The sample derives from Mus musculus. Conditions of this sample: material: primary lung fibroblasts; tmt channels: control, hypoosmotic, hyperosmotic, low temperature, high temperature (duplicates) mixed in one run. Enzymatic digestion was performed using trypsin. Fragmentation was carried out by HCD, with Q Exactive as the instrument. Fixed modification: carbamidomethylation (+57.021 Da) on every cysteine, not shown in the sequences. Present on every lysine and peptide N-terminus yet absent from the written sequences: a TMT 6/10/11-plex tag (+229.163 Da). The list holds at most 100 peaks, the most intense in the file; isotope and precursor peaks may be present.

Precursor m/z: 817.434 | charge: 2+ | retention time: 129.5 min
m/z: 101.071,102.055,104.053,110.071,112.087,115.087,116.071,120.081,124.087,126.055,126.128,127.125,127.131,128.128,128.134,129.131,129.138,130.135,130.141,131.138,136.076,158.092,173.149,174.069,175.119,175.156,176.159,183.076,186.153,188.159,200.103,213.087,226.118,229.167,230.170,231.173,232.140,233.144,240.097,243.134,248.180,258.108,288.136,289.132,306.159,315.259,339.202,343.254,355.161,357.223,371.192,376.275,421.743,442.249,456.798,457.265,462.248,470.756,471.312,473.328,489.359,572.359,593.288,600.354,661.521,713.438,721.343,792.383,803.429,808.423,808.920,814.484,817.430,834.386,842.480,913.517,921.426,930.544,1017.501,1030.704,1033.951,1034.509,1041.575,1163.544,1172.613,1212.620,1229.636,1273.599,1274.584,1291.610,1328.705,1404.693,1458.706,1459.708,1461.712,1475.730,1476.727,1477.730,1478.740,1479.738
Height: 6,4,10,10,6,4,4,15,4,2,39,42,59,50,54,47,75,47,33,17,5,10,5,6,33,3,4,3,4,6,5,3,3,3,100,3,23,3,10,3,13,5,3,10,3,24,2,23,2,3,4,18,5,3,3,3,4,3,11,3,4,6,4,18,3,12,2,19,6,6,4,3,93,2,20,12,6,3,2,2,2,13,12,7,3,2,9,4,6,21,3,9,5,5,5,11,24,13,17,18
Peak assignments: 175.119 -> y1, 306.159 -> y2, 462.248 -> y4, 593.288 -> y5, 721.343 -> y6, 792.383 -> y7, 921.426 -> y8, 1034.509 -> y9, 1163.544 -> y10, 1291.610 -> y11, 343.254 -> b1, 471.312 -> b2, 600.354 -> b3, 713.438 -> b4, 842.480 -> b5, 913.517 -> b6, 1041.575 -> b7, 1172.613 -> b8, 1229.636 -> b9, 1328.705 -> b10, 158.092 -> y1-NH3, 289.132 -> y2-NH3, 1273.599 -> y11-H2O, 1274.584 -> y11-NH3, 1212.620 -> b9-NH3, 315.259 -> a1, 572.359 -> a3, 814.484 -> a5, 808.423 -> parent-H2O²⁺, 817.430 -> parent²⁺, 200.103 -> AQ internal, 240.097 -> QE-H2O internal, 243.134 -> EL internal, 258.108 -> QE internal, 288.136 -> MGV internal, 371.192 -> QEL internal, 101.071 -> immonium Q, 102.055 -> immonium E, 104.053 -> immonium M, 112.087 -> immonium R-NH3, 230.170 -> cleaved tag, 126.128 -> reporter ion, 127.125 -> reporter ion, 127.131 -> reporter ion, 128.128 -> reporter ion, 128.134 -> reporter ion, 129.131 -> reporter ion, 129.138 -> reporter ion, 130.135 -> reporter ion, 130.141 -> reporter ion, 131.138 -> reporter ion, 231.173 -> cleaved tag 13C, 808.920 -> parent-H2O²⁺ 13C
Potential peptides:
#1 IQELEAQMGVMR [near certain]
Formula: C66[13C]4H121N18[15N]O21S2
Protein's organism: Mus musculus